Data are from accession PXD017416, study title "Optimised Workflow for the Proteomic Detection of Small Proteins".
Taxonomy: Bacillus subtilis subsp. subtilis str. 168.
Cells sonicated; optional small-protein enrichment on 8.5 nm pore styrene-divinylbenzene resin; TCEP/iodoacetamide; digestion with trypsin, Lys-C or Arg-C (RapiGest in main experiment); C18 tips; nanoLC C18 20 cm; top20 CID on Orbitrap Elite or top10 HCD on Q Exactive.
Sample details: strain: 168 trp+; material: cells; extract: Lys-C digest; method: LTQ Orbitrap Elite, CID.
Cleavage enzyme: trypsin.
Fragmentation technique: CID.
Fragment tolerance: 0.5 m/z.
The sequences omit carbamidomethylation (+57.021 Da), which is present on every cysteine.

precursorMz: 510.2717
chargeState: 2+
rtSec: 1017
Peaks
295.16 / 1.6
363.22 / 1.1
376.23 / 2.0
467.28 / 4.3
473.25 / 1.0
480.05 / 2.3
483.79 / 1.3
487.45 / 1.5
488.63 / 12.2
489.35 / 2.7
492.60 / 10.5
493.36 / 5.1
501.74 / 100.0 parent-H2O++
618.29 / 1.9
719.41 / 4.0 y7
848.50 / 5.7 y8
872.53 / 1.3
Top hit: [Carbamyl]-KETIETGAK
Confidence: fair, 70%
Close rivals: K[Carbamyl]ETIETGAK (speculative, 15%)
The fragments leave the site open.
Protein's organism: Bacillus subtilis